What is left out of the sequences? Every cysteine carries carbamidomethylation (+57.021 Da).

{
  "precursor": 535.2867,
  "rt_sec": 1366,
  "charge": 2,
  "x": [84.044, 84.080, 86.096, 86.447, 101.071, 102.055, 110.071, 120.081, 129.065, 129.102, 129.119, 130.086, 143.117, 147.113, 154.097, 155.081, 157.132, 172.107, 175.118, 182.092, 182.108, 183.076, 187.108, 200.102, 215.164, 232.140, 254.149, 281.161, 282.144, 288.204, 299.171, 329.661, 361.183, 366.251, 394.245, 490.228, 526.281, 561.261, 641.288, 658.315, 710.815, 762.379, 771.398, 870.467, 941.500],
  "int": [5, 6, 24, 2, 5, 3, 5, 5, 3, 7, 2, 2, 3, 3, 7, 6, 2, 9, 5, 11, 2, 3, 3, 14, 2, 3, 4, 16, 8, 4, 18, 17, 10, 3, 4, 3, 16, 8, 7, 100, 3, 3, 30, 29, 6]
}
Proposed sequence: QAVLPAEERG (confidence 0.99)
PTMs: none | Formula: C45H76N14O16 | Theoretical neutral mass: 1068.5564 Da | Precursor mass error: +2.3 ppm | Share of listed intensity explained: 81% | Bond coverage: 8 of 9 | Protein match: ubiquitinyl hydrolase 1 (TGME49_246090, A0A125YZJ4) | Residues whose order the peaks leave open: R9-G10
Fragment ions: 232.140 y2, 361.183 y3, 490.228 y4, 561.261 y5, 658.315 y6, 329.661 y6^2+, 771.398 y7, 870.467 y8, 941.500 y9, 200.102 b2, 299.171 b3, 641.288 y6-NH3, 182.092 b2-H2O, 183.076 b2-NH3, 281.161 b3-H2O, 282.144 b3-NH3, 394.245 b4-H2O, 101.071 a1, 172.107 a2, 526.281 p-H2O^2+, 84.044 E-H2O immonium, 86.096 L/I immonium, 102.055 E immonium

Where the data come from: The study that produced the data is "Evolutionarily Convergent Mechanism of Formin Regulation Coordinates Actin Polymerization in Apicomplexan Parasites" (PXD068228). The sample analysed here came from Toxoplasma gondii ME49. Sample details: strain: ME49; extract: in-gel tryptic digest. For digestion, trypsin was used. MS used: Orbitrap Eclipse.